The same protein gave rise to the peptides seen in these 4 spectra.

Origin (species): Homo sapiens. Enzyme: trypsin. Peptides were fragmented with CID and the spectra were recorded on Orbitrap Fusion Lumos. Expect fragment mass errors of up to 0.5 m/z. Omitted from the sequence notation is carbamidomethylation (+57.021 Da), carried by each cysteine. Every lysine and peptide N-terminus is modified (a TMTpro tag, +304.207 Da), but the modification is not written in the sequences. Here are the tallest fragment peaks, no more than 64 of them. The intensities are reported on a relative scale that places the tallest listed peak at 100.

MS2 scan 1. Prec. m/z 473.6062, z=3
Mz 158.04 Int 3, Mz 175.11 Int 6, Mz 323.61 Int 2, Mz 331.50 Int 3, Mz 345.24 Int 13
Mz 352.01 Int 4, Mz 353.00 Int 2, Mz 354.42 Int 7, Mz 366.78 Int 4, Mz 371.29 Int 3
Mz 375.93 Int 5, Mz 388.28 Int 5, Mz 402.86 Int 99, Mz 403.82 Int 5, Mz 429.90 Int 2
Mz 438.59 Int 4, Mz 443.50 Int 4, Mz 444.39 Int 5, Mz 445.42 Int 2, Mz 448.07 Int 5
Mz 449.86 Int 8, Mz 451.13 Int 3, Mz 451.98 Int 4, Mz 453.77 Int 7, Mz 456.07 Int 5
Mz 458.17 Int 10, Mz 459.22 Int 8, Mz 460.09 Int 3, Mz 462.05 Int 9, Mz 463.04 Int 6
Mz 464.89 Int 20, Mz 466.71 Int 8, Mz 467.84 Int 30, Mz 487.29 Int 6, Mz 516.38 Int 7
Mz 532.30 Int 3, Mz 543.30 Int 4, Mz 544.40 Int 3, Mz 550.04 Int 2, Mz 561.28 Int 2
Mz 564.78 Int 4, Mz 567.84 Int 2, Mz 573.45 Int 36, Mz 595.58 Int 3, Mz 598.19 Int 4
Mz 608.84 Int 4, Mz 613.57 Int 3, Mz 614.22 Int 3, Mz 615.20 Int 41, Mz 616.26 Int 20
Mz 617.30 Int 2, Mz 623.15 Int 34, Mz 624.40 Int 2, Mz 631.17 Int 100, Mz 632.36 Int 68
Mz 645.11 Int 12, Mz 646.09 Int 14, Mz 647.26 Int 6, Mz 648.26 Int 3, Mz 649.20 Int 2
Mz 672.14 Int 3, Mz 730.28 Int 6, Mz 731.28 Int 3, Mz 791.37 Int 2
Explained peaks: y(1) 175.11, y(3) 388.28, y(4) 487.29, y(5) 615.20, y(6) 730.28, b(3)^2+ 345.24, b(4)^2+ 402.86, b(7)^2+ 573.45, b(8)^2+ 623.15, a(2) 532.30, b(5)-NH3^2+ or b(5)-H2O^2+ 458.17, parent-H2O^3+ 467.84, y(5) isotope 616.26, y(6) isotope 731.28
Sequences that fit:
#1 RVEDQVNVR - 99%

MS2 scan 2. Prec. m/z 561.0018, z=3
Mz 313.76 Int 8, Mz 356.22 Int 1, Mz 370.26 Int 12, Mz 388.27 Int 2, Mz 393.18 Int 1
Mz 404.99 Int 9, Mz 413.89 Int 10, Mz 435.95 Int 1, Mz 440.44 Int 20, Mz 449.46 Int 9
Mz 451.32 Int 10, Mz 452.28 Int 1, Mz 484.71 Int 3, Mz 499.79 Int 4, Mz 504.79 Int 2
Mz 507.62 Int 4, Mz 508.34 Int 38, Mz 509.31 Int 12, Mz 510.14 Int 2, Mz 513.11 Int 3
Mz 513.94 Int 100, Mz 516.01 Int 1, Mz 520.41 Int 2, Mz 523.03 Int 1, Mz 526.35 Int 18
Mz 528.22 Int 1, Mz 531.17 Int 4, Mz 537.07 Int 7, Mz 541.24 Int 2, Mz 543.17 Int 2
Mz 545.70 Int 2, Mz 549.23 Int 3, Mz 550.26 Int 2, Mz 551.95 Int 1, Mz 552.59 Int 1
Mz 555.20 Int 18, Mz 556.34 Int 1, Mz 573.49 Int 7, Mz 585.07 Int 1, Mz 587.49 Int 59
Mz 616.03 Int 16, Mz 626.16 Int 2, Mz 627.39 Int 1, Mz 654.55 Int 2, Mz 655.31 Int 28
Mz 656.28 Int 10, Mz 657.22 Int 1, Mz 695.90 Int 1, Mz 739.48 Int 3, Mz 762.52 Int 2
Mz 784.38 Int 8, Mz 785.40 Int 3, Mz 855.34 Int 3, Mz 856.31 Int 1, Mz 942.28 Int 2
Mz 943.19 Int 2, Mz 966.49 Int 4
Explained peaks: y(1) 451.32, y(2) 508.34, y(3) 655.31, y(4) 784.38, y(5) 855.34, y(6) 942.28, b(2) 513.11, b(3)^2+ 313.76, b(4) 739.48, b(4)^2+ 370.26, b(5)^2+ 413.89, b(6)^2+ 449.46, b(7)^2+ 513.94, b(8)^2+ 587.49, b(9)^2+ 616.03, b(5)-H2O^2+ 404.99, b(6)-H2O^2+ 440.44, parent-H2O^3+ 555.20, y(1) isotope 452.28, y(2) isotope 509.31, y(3) isotope 656.28, y(4) isotope 785.40, y(5) isotope 856.31
Sequences that fit:
#1 AHLLSAEFGK - 99%

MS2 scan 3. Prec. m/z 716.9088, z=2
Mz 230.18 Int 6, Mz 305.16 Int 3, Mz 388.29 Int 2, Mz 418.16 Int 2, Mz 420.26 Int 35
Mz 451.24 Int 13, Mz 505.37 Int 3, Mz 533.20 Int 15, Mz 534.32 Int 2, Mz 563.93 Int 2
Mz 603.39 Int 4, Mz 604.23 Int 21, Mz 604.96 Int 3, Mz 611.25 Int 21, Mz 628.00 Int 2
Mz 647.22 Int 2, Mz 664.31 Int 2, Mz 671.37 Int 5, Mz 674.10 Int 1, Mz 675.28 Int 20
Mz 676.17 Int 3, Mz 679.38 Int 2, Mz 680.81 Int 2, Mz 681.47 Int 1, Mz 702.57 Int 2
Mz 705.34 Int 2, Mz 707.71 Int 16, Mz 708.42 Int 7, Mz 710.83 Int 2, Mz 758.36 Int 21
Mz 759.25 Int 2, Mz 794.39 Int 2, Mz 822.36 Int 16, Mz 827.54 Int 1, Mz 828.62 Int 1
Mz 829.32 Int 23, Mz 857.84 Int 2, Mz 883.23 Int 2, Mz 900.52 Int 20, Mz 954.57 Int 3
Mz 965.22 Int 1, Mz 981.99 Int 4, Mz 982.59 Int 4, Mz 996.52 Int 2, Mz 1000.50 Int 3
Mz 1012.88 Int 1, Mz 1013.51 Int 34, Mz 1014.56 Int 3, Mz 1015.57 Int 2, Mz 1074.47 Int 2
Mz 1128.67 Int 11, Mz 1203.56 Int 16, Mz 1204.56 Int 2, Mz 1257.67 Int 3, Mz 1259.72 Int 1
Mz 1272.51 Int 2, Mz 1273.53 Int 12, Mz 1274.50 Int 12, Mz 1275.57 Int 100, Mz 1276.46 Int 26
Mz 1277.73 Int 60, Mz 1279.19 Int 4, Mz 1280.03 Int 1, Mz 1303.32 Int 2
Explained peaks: y(1) 451.24, y(2) 611.25, y(3) 758.36, y(4) 829.32, y(5) 900.52, y(6) 1013.51, b(1) 420.26, b(2) 533.20, b(3) 604.23, b(4) 675.28, b(5) 822.36, b(6) 982.59, a(2) 505.37, a(5) 794.39, parent-H2O^2+ 707.71, b(2) isotope 534.32, b(4) isotope 676.17, y(3) isotope 759.25, y(6) isotope 1014.56
Sequences that fit:
#1 DLAAFCK - 99%

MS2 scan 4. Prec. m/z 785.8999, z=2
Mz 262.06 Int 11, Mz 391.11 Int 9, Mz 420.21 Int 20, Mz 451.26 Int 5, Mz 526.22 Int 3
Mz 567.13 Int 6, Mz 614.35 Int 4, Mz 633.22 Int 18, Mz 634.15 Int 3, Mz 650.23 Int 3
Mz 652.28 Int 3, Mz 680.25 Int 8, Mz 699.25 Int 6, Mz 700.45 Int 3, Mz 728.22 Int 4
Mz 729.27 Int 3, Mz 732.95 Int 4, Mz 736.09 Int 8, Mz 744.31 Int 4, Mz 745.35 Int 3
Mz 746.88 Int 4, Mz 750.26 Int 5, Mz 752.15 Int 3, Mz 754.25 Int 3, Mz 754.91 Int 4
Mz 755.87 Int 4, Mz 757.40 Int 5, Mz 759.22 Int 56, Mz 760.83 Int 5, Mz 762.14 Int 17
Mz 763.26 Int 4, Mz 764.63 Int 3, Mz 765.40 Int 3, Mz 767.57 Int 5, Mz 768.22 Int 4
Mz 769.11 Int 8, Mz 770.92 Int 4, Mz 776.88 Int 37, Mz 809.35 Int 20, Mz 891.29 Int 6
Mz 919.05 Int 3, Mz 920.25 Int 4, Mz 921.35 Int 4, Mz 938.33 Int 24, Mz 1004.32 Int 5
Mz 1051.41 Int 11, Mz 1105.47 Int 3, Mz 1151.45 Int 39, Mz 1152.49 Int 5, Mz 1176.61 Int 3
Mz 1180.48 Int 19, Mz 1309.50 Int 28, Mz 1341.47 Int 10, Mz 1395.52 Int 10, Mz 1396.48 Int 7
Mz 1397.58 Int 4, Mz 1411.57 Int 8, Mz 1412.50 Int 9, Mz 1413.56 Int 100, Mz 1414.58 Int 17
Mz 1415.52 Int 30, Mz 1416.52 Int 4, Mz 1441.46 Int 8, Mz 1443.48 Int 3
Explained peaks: y(2) 262.06, y(3) 391.11, y(5) 633.22, y(6) 762.14, y(7) 891.29, y(8) 1004.32, y(9) 1151.45, b(1) 420.21, b(3) 680.25, b(4) 809.35, b(5) 938.33, b(6) 1051.41, b(7) 1180.48, b(8) 1309.50, y(6)-H2O 744.31, a(3) 652.28, parent-H2O^2+ 776.88, y(5) isotope 634.15, y(6) isotope 763.26
Sequences that fit:
#1 DFLEELEESR - 99%

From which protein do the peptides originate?
Spectrin beta chain, erythrocytic (SPTB, P11277).